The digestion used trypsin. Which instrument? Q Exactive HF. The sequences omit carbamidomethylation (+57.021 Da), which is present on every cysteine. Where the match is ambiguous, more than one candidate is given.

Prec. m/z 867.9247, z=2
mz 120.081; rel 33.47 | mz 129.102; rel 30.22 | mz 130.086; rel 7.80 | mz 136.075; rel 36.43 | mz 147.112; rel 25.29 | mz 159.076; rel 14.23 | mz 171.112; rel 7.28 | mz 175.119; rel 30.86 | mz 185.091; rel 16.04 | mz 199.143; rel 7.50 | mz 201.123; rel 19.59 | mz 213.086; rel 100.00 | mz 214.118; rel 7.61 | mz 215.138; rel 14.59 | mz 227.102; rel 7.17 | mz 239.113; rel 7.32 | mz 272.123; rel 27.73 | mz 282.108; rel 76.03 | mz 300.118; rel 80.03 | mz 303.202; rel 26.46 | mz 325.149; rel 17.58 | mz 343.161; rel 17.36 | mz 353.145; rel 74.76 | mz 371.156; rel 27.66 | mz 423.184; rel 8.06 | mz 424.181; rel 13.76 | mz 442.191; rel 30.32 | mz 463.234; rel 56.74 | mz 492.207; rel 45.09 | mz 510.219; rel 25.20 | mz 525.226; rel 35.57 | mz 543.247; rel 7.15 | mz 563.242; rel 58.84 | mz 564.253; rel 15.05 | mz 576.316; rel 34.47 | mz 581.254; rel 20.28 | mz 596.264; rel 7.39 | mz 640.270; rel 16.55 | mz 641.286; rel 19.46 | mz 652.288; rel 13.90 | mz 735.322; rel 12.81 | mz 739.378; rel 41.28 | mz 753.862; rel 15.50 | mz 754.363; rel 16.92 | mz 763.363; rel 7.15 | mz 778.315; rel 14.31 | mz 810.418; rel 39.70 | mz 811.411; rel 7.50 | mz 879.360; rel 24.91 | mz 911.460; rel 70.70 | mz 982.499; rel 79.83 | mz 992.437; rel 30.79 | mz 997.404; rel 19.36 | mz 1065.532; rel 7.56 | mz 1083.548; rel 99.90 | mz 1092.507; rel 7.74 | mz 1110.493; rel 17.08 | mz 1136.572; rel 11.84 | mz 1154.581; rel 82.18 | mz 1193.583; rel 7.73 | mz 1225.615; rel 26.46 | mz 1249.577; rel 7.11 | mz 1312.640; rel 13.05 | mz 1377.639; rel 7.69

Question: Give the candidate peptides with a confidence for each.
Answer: {"(-17.03)-QVPDSAATATAYLCGVK": "99%"}

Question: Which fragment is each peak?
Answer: y1-H2O+ at 129.102; y1-NH3+ at 130.086; immonium Y at 136.075; y1+ at 147.112; SA internal at 159.076; PD-CO internal at 185.091; PD internal at 213.086; PDS-H2O internal at 282.108; PDS internal at 300.118; y3+ at 303.202; PDSA internal at 371.156; b4+ at 423.184; PDSAA internal at 442.191; y4+ at 463.234; b5-H2O+ at 492.207; b5+ at 510.219; b6-H2O+ at 563.242; y5+ at 576.316; b6+ at 581.254; b7+ at 652.288; b8-H2O+ at 735.322; y6+ at 739.378; y15-H2O++ at 753.862; y15-NH3++ at 754.363; y7+ at 810.418; y8+ at 911.460; y9+ at 982.499; y10-H2O+ at 1065.532; y10+ at 1083.548; y11-H2O+ at 1136.572; y11+ at 1154.581; y12+ at 1225.615; y13+ at 1312.640